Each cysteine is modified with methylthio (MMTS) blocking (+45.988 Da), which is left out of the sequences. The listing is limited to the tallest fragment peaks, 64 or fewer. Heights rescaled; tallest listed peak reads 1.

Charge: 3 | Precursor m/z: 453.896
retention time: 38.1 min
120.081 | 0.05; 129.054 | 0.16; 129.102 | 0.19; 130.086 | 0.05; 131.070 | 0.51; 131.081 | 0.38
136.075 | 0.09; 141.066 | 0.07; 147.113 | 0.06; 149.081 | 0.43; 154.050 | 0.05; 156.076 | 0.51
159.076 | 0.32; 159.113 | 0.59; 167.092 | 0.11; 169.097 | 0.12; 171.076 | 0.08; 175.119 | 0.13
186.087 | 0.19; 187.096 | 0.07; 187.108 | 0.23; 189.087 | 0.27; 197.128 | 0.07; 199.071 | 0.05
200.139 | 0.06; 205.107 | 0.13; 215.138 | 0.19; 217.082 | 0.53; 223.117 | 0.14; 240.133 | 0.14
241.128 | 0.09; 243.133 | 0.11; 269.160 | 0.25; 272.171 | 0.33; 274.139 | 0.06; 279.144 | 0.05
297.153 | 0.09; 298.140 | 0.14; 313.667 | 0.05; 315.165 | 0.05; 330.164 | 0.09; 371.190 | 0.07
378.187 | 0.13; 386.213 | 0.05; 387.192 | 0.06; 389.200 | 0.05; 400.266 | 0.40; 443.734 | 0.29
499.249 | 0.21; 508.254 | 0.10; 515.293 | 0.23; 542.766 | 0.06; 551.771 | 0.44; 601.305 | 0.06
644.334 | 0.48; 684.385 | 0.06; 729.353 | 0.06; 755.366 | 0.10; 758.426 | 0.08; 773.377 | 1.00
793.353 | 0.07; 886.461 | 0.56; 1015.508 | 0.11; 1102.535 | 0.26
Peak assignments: 175.119 = y1 +R | 272.171 = y2 +P | 400.266 = y3 +K | 515.293 = y4 +D | 644.334 = y5 +E | 773.377 = y6 +E | 387.192 = y6²⁺ | 886.461 = y7 +I | 443.734 = y7²⁺ | 1015.508 = y8 +E | 508.254 = y8²⁺ | 1102.535 = y9 +S | 551.771 = y9²⁺ | 601.305 = y10²⁺ +V | 159.076 = b2 +AS | 313.667 = y5-H2O²⁺ | 755.366 = y6-H2O | 378.187 = y6-H2O²⁺ | 499.249 = y8-H2O²⁺ | 542.766 = y9-H2O²⁺ | 141.066 = b2-H2O | 240.133 = b3-H2O | 131.081 = a2 | 159.113 = internal-SV-CO | 169.097 = internal-SV-H2O | 187.108 = internal-SV | 189.087 = internal-SE-CO | 199.071 = internal-SE-H2O | 215.138 = internal-EI-CO | 217.082 = internal-SE | 243.133 = internal-EI | 274.139 = internal-SVS | 330.164 = internal-SEI
Plausible peptides: {"ASVSEIEEDKPR": "almost certain"}
Modifications: none
Intensity explained: 67%
Observed mass: 1358.666 Da
Residues whose order the peaks leave open: A1-S2

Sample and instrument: Sample source (organism): Marchantia polymorpha. The peptides result from digestion with trypsin. The peptide ions were fragmented by HCD; the mass spectrometer was Orbitrap Exploris 480.